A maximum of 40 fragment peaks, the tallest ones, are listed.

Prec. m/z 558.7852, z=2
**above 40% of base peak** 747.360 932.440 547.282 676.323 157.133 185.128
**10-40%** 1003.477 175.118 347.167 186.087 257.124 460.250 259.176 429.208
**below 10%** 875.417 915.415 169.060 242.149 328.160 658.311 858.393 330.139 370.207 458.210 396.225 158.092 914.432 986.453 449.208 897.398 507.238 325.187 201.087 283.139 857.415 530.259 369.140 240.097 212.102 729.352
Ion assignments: 157.13 [a2], 158.09 [y1-NH3], 175.12 [y1], 185.13 [b2], 186.09 [int. GQ], 201.09 [int. AE], 242.15 [b3], 257.12 [int. AGQ], 328.16 [int. AGQA], 330.14 [y3-NH3], 347.17 [y3], 370.21 [b4], 429.21 [y8-H2O 2+], 458.21 [y9-NH3 2+], 460.25 [y4], 530.26 [y5-NH3], 547.28 [y5], 658.31 [y6-H2O], 676.32 [y6], 729.35 [y7-H2O], 747.36 [y7], 857.42 [y8-H2O], 858.39 [y8-NH3], 875.42 [y8], 914.43 [y9-H2O], 915.42 [y9-NH3], 932.44 [y9], 986.45 [y10-NH3], 1003.48 [y10]
Peptide matches: {"LAGQAESLGDR": "99%"}
Mods: none | Monoisotopic mass: 1115.5571 Da | Matched intensity: 92% | Backbone bonds with an ion: 9 of 10 | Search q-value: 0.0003 | Neutral mass: 1115.556 Da | Residues whose order the peaks leave open: G9-D10

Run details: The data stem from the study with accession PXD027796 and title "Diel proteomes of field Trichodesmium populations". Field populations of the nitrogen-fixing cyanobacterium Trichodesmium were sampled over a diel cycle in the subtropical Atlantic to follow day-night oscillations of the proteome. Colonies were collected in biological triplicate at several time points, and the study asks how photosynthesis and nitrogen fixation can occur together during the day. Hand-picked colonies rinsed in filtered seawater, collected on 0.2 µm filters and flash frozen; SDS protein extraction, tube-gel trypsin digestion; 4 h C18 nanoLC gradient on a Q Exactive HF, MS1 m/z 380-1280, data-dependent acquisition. The sample: organism: Trichodesmium; material: colonies of mixed morphology; setting: open ocean surface, subtropical Atlantic; extract: SDS protein extract, tryptic digest. Proteins were cut into peptides with trypsin. MS used: Q Exactive HF.